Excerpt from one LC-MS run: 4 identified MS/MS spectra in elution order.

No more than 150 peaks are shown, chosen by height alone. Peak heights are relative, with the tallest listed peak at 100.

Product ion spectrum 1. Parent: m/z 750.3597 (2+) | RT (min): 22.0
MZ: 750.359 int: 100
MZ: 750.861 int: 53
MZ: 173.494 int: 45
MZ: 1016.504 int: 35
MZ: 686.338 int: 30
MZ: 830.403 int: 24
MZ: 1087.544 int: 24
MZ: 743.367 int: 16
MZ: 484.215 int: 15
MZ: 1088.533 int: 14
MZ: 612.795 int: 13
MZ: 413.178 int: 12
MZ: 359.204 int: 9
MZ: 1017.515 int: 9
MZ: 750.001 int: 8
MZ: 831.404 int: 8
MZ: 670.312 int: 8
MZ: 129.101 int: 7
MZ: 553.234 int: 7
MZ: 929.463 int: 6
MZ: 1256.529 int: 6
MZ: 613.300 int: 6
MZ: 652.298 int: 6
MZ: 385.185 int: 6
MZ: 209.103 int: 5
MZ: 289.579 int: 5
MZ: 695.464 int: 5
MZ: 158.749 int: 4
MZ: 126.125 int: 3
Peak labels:
359.204	y(3)
743.367	y(7)
830.403	y(8)
929.463	y(9)
1016.504	y(10)
1087.544	y(11)
612.795	y(12)++
413.178	b(4)
484.215	b(5)
670.312	b(7)
553.234	b(6)-H2O
652.298	b(7)-H2O
385.185	a(4)
750.359	precursor++
209.103	internal HA
613.300	y(12)++ M+1
750.861	precursor++ M+1
831.404	y(8) M+1
1017.515	y(10) M+1
Possible identities:
1. SSTHASVSPASEPSR (99%)
Mods: none
Calculated mass: 1498.7012 Da
Precursor mass error: +2.4 ppm
Bonds covered: 7 of 14
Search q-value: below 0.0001
Organism: Mus musculus

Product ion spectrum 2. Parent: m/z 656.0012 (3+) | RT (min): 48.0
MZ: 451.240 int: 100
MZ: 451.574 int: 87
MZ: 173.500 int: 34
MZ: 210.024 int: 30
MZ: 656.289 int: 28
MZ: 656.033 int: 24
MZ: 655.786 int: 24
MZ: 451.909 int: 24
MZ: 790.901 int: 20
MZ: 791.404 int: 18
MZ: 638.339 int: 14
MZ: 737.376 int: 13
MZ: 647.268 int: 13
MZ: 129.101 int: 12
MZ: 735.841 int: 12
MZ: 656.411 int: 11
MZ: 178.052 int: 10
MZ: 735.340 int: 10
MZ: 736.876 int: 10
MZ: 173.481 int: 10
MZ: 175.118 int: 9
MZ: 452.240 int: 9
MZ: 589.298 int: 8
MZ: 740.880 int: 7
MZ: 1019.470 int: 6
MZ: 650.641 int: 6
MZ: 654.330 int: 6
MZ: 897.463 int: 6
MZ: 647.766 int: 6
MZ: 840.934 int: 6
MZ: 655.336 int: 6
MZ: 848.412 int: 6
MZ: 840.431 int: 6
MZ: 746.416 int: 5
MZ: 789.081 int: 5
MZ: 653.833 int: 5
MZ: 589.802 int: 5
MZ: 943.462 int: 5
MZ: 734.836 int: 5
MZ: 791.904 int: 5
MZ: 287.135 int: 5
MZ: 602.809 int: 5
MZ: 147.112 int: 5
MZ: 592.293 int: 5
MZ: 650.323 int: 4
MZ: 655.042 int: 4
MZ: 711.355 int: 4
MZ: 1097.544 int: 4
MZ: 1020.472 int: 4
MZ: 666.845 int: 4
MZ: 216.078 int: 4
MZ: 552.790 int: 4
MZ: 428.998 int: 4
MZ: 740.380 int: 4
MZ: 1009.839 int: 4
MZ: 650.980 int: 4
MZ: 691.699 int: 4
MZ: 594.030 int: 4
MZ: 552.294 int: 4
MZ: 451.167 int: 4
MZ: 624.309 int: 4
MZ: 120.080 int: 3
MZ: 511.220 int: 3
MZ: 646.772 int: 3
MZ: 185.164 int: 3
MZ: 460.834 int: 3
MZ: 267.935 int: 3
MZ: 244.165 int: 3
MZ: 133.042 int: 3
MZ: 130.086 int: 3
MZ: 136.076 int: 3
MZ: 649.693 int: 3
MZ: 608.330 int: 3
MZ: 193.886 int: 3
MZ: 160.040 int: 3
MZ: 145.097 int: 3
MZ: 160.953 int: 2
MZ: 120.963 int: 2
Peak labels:
175.118	y(1)
638.339	y(5)
552.294	y(9)++
602.809	y(10)++
666.845	y(11)++
740.380	y(12)++
790.901	y(13)++
840.431	y(14)++
897.463	y(15)++
287.135	b(3)
735.340	y(6)-H2O
943.462	b(9)-NH3
145.097	a(2)
650.323	precursor-NH3+++
120.080	immonium F
552.790	y(9)++ M+1
791.404	y(13)++ M+1
791.904	y(13)++ M+2
840.934	y(14)++ M+1
Possible identities:
1. ATNVTFQTPPRDPQTHR (99%)
Mods: none
Calculated mass: 1964.9817 Da
Precursor mass error: +0.1 ppm
Bonds covered: 9 of 16
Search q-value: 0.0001
Organism: Mus musculus

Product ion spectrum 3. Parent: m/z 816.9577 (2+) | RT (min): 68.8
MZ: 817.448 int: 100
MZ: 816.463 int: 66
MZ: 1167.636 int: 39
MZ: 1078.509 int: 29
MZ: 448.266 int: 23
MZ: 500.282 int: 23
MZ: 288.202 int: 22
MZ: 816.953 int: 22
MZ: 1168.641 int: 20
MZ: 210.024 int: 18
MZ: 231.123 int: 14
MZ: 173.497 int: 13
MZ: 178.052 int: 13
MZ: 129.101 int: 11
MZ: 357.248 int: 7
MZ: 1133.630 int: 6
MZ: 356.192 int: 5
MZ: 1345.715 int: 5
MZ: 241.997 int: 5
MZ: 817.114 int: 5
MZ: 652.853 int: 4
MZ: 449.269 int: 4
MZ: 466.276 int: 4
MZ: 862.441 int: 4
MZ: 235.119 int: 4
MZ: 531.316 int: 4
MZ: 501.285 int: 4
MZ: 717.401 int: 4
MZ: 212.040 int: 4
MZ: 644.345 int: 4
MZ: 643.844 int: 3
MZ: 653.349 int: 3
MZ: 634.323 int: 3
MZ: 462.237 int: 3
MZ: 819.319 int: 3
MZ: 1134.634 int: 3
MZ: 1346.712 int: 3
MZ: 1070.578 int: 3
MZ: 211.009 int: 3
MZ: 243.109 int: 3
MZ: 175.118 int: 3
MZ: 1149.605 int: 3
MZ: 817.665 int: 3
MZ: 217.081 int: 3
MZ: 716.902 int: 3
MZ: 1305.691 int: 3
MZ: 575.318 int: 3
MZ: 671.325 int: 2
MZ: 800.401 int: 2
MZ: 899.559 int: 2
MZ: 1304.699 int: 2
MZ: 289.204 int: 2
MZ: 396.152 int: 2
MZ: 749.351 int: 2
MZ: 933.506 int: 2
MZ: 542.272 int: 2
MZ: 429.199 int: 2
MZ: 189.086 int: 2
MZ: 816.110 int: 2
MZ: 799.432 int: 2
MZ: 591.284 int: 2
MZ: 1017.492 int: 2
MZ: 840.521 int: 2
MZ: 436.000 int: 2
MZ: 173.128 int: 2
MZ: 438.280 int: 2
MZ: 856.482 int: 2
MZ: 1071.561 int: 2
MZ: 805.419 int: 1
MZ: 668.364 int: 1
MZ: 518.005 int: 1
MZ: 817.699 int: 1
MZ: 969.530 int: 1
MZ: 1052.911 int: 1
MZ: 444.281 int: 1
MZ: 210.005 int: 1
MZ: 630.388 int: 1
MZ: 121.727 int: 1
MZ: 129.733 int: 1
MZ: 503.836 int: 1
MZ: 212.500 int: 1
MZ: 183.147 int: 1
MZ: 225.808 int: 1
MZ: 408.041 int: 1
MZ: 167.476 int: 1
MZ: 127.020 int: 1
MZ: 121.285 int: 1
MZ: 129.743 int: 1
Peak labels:
175.118	y(1)
288.202	y(2)
500.282	y(4)
969.530	y(8)
1070.578	y(9)
1167.636	y(10)
1304.699	y(11)
652.853	y(11)++
716.902	y(12)++
466.276	b(4)
1133.630	b(10)
1345.715	b(12)
1149.605	y(10)-H2O
575.318	y(10)-H2O++
643.844	y(11)-H2O++
644.345	y(11)-NH3++
448.266	b(4)-H2O
173.128	a(2)
438.280	a(4)
816.953	precursor++
235.119	internal HP
668.364	internal PTLLQD
289.204	y(2) M+1
449.269	b(4)-H2O M+1
501.285	y(4) M+1
653.349	y(11)++ M+1
717.401	y(12)++ M+1
1134.634	b(10) M+1
1168.641	y(10) M+1
1305.691	y(11) M+1
1346.712	b(12) M+1
Possible identities:
1. TVKHPTLLQDPDLR (99%)
Mods: none
Calculated mass: 1631.8995 Da
Precursor mass error: +0.8 ppm
Bonds covered: 8 of 13
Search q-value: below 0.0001
Organism: Mus musculus

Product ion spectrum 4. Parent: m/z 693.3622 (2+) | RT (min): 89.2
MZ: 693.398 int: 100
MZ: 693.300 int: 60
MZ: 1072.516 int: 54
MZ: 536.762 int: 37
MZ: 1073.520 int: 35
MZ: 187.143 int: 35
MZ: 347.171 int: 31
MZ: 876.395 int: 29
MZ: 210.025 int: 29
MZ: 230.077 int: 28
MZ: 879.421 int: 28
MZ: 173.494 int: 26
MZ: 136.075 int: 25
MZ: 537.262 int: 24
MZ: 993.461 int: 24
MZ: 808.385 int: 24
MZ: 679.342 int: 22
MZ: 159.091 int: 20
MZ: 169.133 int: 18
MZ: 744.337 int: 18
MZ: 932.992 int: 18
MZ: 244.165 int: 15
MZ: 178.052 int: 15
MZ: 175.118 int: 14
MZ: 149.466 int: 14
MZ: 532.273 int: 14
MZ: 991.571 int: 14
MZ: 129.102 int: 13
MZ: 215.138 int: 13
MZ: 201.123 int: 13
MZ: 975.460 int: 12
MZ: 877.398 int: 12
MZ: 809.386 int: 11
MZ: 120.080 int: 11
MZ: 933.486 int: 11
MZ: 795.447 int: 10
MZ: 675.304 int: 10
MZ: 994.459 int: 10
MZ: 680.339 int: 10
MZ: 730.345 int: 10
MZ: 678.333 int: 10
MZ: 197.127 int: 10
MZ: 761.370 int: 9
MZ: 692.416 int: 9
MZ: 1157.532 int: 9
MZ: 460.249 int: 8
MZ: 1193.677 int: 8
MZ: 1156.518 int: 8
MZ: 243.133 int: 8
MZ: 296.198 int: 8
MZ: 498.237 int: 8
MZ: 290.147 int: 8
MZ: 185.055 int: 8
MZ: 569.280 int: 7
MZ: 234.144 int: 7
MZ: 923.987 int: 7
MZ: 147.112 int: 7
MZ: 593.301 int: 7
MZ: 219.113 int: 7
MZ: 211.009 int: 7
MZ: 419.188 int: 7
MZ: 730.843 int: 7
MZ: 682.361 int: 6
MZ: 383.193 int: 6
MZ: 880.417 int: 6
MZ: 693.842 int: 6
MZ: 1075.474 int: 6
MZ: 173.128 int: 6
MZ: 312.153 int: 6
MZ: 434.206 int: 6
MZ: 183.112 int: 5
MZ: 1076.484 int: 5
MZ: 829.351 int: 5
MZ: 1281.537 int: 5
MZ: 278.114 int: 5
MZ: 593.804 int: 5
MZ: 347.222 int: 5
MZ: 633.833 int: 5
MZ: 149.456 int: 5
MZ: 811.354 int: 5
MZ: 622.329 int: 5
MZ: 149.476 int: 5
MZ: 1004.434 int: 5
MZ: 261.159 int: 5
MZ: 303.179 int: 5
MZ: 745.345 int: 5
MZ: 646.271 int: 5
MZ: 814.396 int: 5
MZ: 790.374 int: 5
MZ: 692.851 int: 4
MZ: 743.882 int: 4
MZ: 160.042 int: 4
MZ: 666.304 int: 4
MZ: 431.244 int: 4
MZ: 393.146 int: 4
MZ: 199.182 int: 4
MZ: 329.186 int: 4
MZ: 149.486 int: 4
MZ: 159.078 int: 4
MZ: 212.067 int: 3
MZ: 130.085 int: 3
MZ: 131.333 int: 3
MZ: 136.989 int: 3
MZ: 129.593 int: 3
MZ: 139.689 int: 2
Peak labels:
147.112	y(1)
244.165	y(2)
761.370	y(7)
876.395	y(8)
975.460	y(9)
1072.516	y(10)
536.762	y(10)++
593.301	y(11)++
201.123	b(2)
129.102	y(1)-H2O
130.085	y(1)-NH3
744.337	y(7)-NH3
183.112	b(2)-H2O
296.198	b(3)-H2O
173.128	a(2)
312.153	internal PVD
383.193	internal PVDA
537.262	y(10)++ M+1
593.804	y(11)++ M+1
745.345	y(7)-NH3 M+1
877.398	y(8) M+1
1073.520	y(10) M+1
Possible identities:
1. ISIPVDATESEPK (99%)
Mods: none
Calculated mass: 1384.7086 Da
Precursor mass error: +0.9 ppm
Bonds covered: 7 of 12
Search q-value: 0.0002
Likely interfering peptide: TITGFQTHTTPVLLAHGER [z=3] - y(1) 175.118, b(2) 215.138, y(5) 569.280, y(6) 682.361, y(7) 795.447, y(9) 991.571

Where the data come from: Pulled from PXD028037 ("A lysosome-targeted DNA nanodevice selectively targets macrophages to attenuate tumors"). The sample was sourced from Mus musculus. The study asks why tumor-associated macrophages cross-present antigens poorly, linking this to hyperactive lysosomal cysteine protease activity, and tests a lysosome-targeted DNA nanodevice (E64-DNA) that inhibits these proteases in mouse tumor models. Proteomics compared whole-cell lysates of M1 and M2 bone marrow-derived macrophages and sorted M1-like and M2-like tumor-associated macrophages. Protease for the digest: trypsin. Fragmentation by HCD; spectra measured on Orbitrap Fusion Lumos.